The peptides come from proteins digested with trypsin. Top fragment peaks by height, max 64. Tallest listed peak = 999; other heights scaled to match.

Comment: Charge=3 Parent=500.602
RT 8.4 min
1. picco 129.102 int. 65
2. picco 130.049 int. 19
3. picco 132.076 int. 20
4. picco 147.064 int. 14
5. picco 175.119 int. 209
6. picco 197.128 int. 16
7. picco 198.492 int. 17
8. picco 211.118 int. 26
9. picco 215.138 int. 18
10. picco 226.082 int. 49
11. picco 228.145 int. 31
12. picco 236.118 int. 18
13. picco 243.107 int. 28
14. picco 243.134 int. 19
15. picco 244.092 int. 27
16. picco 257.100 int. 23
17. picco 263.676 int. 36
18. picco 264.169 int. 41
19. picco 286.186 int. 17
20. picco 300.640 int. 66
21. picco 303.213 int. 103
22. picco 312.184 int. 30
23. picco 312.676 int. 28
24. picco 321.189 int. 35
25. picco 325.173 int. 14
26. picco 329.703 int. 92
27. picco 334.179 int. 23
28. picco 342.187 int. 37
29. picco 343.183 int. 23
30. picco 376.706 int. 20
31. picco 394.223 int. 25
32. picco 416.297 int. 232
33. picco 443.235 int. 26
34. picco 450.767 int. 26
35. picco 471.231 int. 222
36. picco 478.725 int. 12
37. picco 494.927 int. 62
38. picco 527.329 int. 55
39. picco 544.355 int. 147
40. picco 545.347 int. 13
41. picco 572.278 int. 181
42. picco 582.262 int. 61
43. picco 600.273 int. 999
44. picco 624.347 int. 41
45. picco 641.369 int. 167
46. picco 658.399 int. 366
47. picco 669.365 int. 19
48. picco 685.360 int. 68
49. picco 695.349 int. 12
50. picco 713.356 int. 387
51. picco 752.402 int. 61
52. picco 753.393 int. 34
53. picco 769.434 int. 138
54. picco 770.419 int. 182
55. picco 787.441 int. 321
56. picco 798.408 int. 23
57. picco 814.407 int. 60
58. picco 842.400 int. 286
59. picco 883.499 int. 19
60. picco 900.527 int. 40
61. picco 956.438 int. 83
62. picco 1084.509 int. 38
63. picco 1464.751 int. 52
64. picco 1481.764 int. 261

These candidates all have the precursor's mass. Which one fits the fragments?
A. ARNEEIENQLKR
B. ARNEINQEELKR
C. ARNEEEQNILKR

Selected: A, ARNEEIENQLKR.

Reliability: confident, 99%
Peak assignments: 600.273 -> b5, 713.356 -> b6, 658.399 -> y5, 787.441 -> y6, 842.400 -> b7, 416.297 -> y3, 471.231 -> b4, 175.119 -> y1, 770.419 -> y6-NH3, 572.278 -> a5, 641.369 -> y5-NH3, 544.355 -> y4, 769.434 -> y6-H2O, 303.213 -> y2, 329.703 -> y5^2, 956.438 -> b8, 685.360 -> a6, 300.640 -> b5^2, 494.927 -> precursor-NH3^3, 582.262 -> b5-H2O, 814.407 -> a7, 527.329 -> y4-NH3, 226.082 -> int(NE-H2O), 264.169 -> y4-NH3^2, 900.527 -> y7, 1084.509 -> b9, 342.187 -> b3, 321.189 -> y5-NH3^2, 228.145 -> b2, 243.107 -> int(NQ), 244.092 -> int(NE), 211.118 -> b2-NH3, 450.767 -> y7^2, 443.235 -> a4, 394.223 -> y6^2, 243.134 -> int(EI), 883.499 -> y7-NH3, 215.138 -> int(EI-CO), 236.118 -> b4^2, 286.186 -> y2-NH3, 478.725 -> b8^2, 695.349 -> b6-H2O